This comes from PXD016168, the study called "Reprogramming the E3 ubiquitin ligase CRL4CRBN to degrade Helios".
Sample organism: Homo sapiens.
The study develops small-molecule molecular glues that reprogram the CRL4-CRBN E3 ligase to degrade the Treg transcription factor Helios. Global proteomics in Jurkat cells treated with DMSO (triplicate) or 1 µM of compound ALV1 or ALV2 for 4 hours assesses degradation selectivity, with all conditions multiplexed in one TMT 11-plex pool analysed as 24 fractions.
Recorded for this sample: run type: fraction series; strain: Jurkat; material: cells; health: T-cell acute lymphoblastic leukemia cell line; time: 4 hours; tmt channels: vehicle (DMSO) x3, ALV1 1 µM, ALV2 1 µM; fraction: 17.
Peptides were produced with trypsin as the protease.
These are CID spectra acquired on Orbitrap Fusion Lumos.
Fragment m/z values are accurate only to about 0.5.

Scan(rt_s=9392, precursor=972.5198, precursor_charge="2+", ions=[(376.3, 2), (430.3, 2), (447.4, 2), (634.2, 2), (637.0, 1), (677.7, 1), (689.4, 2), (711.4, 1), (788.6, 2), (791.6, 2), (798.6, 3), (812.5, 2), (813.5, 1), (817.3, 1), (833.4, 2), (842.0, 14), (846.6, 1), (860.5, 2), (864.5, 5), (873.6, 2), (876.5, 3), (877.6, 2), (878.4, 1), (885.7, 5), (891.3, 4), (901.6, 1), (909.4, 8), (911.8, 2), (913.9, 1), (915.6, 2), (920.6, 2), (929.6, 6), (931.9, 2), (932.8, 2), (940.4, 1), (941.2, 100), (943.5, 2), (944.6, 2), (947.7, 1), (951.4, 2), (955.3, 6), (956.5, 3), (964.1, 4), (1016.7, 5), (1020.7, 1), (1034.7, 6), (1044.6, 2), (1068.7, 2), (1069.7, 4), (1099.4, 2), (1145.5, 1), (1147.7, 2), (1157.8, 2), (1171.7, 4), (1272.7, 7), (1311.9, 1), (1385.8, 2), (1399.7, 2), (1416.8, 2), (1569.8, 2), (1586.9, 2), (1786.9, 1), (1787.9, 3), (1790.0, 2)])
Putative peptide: [TMT6plex]-GAM[Oxidation]ELEPELLLQEAR, probable
Modified residues: a TMT 6/10/11-plex tag on the N-terminus and oxidation on M3
Formula: C81[13C]4H143N20[15N]O28S
Theoretical neutral mass: 1943.0237 Da
Source protein: Cytokine receptor-like factor 3 (CRLF3, Q8IUI8)
Location: 3-17
Species: Homo sapiens
Measured neutral mass: 1943.025 Da
Residues the ladder does not order: G1-E6, P7-R15
Matched peaks: 876.5: b6 | 877.6: b6 iso1 | 1068.7: y9